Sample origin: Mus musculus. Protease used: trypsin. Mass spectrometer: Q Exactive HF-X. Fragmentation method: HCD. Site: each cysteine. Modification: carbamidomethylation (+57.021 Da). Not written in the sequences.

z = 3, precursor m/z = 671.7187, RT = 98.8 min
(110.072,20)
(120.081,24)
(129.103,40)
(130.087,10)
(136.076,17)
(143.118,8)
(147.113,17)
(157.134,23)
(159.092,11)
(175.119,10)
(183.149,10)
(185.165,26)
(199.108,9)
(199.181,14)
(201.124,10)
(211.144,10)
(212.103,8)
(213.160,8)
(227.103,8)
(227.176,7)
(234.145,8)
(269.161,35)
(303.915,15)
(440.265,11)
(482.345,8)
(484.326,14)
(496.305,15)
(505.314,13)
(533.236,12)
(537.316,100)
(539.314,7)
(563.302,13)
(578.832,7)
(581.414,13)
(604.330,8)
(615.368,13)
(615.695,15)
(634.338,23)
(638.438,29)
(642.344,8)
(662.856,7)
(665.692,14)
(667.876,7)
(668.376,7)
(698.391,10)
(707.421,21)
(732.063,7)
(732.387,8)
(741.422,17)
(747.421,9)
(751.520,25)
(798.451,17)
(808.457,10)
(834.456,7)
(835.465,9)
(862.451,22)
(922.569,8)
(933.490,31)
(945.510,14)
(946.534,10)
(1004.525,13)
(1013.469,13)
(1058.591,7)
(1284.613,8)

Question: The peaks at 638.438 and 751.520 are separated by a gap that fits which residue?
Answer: The gap comes to 113.082. The residue that fits is leucine or isoleucine (L/I), residue mass 113.084.

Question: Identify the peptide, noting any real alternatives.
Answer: RILVVGIGNSAADIASELSK (firm, 99%)

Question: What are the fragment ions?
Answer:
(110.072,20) ?
(120.081,24) ?
(129.103,40) y1-H2O+
(130.087,10) y1-NH3+
(136.076,17) ?
(143.118,8) ?
(147.113,17) y1+
(157.134,23) ?
(159.092,11) ?
(175.119,10) ?
(183.149,10) ?
(185.165,26) ?
(199.108,9) ?
(199.181,14) ?
(201.124,10) ?
(211.144,10) ?
(212.103,8) ?
(213.160,8) ?
(227.103,8) ?
(227.176,7) ?
(234.145,8) y2+
(269.161,35) ?
(303.915,15) ?
(440.265,11) ?
(482.345,8) b4+
(484.326,14) ?
(496.305,15) b10-H2O++
(505.314,13) b10++
(533.236,12) ?
(537.316,100) ?
(539.314,7) ?
(563.302,13) y5+
(578.832,7) ?
(581.414,13) b5+
(604.330,8) ?
(615.368,13) ?
(615.695,15) ?
(634.338,23) y6+
(638.438,29) b6+
(642.344,8) ?
(662.856,7) ?
(665.692,14) ?
(667.876,7) ?
(668.376,7) ?
(698.391,10) ?
(707.421,21) ?
(732.063,7) ?
(732.387,8) ?
(741.422,17) ?
(747.421,9) y7+
(751.520,25) b7+
(798.451,17) ?
(808.457,10) ?
(834.456,7) ?
(835.465,9) ?
(862.451,22) y8+
(922.569,8) b9+
(933.490,31) y9+
(945.510,14) ?
(946.534,10) ?
(1004.525,13) y10+
(1013.469,13) ?
(1058.591,7) ?
(1284.613,8) ?

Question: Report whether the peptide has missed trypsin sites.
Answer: 1, located after R1.

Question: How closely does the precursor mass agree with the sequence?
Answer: Expected m/z 671.7161; deviation +3.8 ppm.

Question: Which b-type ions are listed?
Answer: b4, b5, b6, b7, b9 and b10.